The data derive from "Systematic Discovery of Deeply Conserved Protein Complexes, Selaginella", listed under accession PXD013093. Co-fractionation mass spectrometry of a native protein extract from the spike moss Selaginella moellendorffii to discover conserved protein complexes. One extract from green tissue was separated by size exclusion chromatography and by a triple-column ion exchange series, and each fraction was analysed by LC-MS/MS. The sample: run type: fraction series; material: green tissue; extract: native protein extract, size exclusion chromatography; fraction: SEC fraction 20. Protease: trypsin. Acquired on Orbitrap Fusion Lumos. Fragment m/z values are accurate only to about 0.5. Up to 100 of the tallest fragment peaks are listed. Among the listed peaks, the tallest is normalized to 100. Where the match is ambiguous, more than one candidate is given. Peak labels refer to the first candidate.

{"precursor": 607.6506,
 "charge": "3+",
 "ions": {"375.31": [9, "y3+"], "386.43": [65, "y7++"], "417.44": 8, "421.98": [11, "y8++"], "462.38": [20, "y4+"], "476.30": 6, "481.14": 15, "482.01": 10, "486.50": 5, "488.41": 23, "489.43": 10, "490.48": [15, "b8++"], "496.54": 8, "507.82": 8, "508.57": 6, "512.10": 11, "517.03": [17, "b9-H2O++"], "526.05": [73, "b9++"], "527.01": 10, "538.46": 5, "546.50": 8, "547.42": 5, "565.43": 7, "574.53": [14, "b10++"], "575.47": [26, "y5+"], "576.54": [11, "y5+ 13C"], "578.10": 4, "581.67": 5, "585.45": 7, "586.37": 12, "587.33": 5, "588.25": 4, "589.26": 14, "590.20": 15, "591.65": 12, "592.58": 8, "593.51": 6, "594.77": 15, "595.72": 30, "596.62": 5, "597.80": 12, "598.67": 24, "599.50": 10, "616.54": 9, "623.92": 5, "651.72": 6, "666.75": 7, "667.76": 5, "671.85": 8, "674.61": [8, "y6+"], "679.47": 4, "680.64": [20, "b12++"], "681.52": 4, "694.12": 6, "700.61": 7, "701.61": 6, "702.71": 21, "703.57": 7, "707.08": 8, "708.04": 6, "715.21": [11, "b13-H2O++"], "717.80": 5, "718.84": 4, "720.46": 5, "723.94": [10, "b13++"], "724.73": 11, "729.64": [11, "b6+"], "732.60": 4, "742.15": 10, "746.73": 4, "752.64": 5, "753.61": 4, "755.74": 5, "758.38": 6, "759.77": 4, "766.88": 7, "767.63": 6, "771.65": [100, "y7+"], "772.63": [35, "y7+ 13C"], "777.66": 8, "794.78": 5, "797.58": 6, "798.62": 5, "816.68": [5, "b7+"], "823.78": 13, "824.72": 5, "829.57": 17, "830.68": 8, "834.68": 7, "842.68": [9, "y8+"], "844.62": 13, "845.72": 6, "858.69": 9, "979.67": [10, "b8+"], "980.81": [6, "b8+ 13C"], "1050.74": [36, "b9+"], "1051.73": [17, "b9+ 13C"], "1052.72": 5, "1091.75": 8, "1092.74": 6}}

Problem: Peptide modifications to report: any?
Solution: No, there is none to report.

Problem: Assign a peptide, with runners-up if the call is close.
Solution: IHFMLSSYAPVISAER
How sure: near certain, 99%

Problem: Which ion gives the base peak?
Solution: m/z 771.65: y7+, the last 7 residues (PVISAER), charge 1+.

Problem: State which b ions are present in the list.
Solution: b6, b7, b8, b9, b10, b12 and b13.